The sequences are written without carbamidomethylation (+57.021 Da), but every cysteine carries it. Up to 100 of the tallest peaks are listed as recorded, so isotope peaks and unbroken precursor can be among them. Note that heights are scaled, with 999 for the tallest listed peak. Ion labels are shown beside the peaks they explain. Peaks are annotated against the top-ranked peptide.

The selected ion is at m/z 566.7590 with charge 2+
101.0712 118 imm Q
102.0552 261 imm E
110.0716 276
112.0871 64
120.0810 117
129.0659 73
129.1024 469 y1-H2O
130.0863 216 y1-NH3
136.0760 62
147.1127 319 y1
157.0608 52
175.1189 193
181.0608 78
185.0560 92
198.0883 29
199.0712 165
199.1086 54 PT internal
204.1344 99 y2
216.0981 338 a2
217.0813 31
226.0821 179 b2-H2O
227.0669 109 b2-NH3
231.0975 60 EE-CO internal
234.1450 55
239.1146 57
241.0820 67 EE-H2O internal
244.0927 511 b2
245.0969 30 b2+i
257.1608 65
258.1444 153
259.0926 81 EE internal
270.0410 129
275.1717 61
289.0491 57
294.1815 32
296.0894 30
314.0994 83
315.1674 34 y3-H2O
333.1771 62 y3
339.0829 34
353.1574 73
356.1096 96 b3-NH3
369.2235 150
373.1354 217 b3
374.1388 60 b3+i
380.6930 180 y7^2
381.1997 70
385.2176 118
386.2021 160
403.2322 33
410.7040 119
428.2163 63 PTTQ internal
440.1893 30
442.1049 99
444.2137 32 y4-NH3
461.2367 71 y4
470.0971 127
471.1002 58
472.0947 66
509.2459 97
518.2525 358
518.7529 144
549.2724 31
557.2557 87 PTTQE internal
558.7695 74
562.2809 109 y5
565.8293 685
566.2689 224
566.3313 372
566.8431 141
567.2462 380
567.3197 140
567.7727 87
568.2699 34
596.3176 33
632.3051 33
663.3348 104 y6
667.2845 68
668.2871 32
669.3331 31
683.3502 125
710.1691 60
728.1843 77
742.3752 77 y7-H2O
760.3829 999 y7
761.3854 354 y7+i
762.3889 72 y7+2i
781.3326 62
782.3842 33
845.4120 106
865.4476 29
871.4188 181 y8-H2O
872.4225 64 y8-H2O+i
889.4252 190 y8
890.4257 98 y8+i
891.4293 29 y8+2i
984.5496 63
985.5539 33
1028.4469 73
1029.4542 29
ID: NEEPTTQEGK, 0.99
Formula: C45H73N13O21 | Precursor mass error: -0.8 ppm | Share of listed intensity explained: 47% | Bonds covered: 8 of 9 | Source protein: Cytospin-B (SPECC1, Q5M775) | Residues: 453-462 | Residues the ladder does not order: N1-E2

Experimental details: The material is from Homo sapiens. Recorded for this sample: material: cell line; strain: DOV13. Digestion was done with trypsin. Fragmentation mode: HCD.